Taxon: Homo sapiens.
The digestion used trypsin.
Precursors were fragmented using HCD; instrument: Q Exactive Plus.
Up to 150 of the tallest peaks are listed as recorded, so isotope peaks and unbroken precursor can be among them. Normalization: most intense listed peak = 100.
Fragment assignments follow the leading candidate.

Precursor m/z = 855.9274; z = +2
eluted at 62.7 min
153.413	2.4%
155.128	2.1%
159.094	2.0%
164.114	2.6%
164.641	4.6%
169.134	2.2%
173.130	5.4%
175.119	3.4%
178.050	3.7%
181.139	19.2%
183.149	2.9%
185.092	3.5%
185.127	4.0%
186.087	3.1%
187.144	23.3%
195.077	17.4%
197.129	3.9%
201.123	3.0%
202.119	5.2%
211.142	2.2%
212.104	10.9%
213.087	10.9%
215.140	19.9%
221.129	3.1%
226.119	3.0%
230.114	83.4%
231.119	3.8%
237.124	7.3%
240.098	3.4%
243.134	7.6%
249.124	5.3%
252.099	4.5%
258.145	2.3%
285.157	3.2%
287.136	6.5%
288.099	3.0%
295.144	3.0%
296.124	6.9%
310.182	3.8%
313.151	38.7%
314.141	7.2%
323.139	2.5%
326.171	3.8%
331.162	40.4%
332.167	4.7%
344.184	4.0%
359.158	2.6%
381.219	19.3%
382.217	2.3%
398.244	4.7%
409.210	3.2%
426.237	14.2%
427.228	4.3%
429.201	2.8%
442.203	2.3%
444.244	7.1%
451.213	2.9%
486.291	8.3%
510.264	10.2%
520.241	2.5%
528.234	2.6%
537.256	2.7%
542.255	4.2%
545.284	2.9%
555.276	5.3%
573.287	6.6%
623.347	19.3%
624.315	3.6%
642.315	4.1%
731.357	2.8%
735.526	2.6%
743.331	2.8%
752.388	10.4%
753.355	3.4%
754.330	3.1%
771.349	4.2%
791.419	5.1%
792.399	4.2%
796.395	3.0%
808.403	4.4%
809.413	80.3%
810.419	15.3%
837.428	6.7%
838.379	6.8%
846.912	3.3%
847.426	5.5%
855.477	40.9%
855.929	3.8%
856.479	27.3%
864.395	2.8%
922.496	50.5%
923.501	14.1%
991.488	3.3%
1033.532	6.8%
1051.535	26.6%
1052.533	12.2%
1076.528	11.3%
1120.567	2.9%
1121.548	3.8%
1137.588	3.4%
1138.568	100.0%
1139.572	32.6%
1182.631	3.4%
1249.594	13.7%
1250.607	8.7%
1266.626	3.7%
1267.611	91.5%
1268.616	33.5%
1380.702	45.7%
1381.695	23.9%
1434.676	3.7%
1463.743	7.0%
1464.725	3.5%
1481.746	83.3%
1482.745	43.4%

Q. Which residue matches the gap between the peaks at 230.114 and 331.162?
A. gap=101.048; residue=threonine (T); residue mass=101.048

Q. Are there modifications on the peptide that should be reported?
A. Yes, as follows: a heavy SILAC label on R15.

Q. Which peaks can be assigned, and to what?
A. y1 = 181.139 | y2 = 310.182 | y3 = 381.219 | y4 = 510.264 | y5 = 623.347 | y6 = 752.388 | y7 = 809.413 | y8 = 922.496 | y9 = 1051.535 | y10 = 1138.568 | y11 = 1267.611 | y12 = 1380.702 | y13 = 1481.746 | b2 = 230.114 | b3 = 331.162 | b4 = 444.244 | b5 = 573.287 | y1-NH3 = 164.114 | y9-H2O = 1033.532 | y10-H2O = 1120.567 | y10-NH3 = 1121.548 | y11-H2O = 1249.594 | y13-H2O = 1463.743 | y13-NH3 = 1464.725 | y14-H2O²⁺ = 796.395 | b2-H2O = 212.104 | b2-NH3 = 213.087 | b3-H2O = 313.151 | b4-H2O = 426.237 | b5-H2O = 555.276 | b6-H2O = 642.315 | b7-H2O = 771.349 | a2 = 202.119 | parent²⁺ = 855.929 | internal-TL-CO = 187.144 | internal-TL-H2O = 197.129 | internal-TL = 215.140 | internal-LE = 243.134 | internal-TLE-H2O = 326.171 | internal-TLE = 344.184 | internal-ELGE = 429.201 | b2 M+1 = 231.119 | b3 M+1 = 332.167 | y7 M+1 = 810.419 | y8 M+1 = 923.501 | y9 M+1 = 1052.533 | y10 M+1 = 1139.572 | y11-H2O M+1 = 1250.607 | y11 M+1 = 1268.616 | y12 M+1 = 1381.695 | y13 M+1 = 1482.745

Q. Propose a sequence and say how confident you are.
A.
#1 TQTLESELGELEAER[Label:13C(6)], probability 99%

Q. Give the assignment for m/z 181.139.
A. The peak at m/z 181.139 belongs to y1, i.e. the last residue (R), charge 1+.

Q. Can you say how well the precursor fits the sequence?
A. Theoretical m/z = 855.9280, thus error = -0.7 ppm.